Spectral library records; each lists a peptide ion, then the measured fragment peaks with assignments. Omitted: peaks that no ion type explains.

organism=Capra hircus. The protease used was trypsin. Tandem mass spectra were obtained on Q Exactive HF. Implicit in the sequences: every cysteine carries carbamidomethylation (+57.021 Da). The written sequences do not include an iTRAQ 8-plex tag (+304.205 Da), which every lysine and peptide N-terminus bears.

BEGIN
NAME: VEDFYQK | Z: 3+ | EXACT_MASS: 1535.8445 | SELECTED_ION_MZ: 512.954
1) 101.071; 76 "immonium Q"
2) 102.055; 66 "immonium E"
3) 136.076; 999 "immonium Y"
4) 305.208; 160 "intact tag"
5) 376.283; 43 "a1"
6) 404.277; 236 "b1"
7) 451.314; 270 "y1"
8) 533.322; 69 "b2"
9) 562.346; 152 "y2-NH3"
10) 579.375; 61 "y2"
11) 648.346; 612 "b3"
12) 767.417; 66 "a4"
13) 795.417; 122 "b4"
END
Assignment confidence: 98%

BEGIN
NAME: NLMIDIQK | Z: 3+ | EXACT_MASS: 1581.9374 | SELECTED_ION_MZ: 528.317
1) 101.071; 135 "immonium Q"
2) 104.053; 555 "immonium M"
3) 201.124; 188 "int. ID-CO"
4) 229.118; 111 "int. ID"
5) 305.209; 130 "intact tag"
6) 419.252; 999 "b1"
7) 451.314; 509 "y1"
8) 504.340; 331 "a2"
9) 532.335; 979 "b2"
10) 561.361; 96 "y2-H2O"
11) 562.347; 254 "y2-NH3"
12) 579.374; 159 "y2"
13) 635.381; 108 "a3"
14) 663.375; 489 "b3"
15) 776.461; 69 "b4"
16) 891.487; 359 "b5"
END
Assignment confidence: 99%

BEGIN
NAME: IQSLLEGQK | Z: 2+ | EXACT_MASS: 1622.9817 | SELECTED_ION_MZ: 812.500
1) 305.210; 575 "intact tag"
2) 390.299; 214 "a1"
3) 418.293; 999 "b1"
4) 451.315; 588 "y1"
5) 546.352; 466 "b2"
6) 615.371; 176 "b3-H2O"
7) 633.384; 331 "b3"
8) 636.394; 347 "y3"
9) 718.476; 138 "a4"
10) 728.454; 113 "b4-H2O"
11) 746.469; 274 "b4"
12) 765.437; 138 "y4"
13) 859.552; 147 "b5"
14) 988.593; 132 "b6"
END
Assignment confidence: 99%